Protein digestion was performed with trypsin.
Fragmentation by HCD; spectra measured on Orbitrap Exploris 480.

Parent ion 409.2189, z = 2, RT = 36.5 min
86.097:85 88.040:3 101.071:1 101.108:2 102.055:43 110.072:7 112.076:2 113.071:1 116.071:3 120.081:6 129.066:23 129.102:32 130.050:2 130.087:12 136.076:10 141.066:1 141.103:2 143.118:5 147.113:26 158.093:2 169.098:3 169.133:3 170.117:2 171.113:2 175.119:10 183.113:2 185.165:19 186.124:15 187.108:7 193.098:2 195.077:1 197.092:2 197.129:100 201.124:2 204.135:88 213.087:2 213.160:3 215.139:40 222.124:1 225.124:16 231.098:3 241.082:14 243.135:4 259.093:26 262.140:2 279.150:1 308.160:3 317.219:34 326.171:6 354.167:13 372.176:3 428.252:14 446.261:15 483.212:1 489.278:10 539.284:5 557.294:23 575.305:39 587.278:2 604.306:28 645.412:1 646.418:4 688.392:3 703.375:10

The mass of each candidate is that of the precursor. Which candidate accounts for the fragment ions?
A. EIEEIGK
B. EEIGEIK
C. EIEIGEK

Answer: A (EIEEIGK). Per candidate, the matched b and y ions number 8 for A, 5 for B and 6 for C.

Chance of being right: 99%
Peak labels: 147.113: y1 +K, 204.135: y2 +G, 317.219: y3 +I, 446.261: y4 +E, 575.305: y5 +E, 688.392: y6 +I, 243.135: b2 +EI, 372.176: b3 +E, 129.102: y1-H2O, 130.087: y1-NH3, 186.124: y2-H2O, 187.108: y2-NH3, 428.252: y4-H2O, 557.294: y5-H2O, 279.150: y5-H2O++, 225.124: b2-H2O, 354.167: b3-H2O, 483.212: b4-H2O, 102.055: a1, 215.139: a2, 143.118: IG-CO internal, 171.113: IG internal, 231.098: EE-CO internal, 241.082: EE-H2O internal, 259.093: EE internal, 86.097: L/I immonium, 101.108: K immonium